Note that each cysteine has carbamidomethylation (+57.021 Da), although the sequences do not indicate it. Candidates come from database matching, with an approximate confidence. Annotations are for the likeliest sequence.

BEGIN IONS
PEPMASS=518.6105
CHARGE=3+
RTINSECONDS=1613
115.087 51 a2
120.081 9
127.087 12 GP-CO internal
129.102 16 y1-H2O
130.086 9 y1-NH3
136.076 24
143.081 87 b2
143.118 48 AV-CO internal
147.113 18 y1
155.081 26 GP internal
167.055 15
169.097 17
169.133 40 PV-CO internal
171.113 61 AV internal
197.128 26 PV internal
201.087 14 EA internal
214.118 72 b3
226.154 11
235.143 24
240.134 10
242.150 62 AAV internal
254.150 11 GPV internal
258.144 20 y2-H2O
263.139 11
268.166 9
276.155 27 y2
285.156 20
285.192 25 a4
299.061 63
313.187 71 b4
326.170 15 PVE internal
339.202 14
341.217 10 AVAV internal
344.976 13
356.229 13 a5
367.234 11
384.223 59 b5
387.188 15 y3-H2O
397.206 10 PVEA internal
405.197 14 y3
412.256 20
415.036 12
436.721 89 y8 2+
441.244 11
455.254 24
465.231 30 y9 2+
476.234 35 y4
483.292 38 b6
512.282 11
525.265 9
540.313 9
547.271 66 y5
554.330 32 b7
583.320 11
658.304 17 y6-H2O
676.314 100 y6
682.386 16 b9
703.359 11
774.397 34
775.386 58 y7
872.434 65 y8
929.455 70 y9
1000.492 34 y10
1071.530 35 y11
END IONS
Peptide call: AAAVAVAAGPVEAAEEK, 99%
PTMs: none | Calculated monoisotopic mass: 1552.8097 Da | Measured neutral mass: 1552.810 Da | Stretches of unproven order: none

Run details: Protein cleavage by trypsin. How were the ions fragmented? By HCD.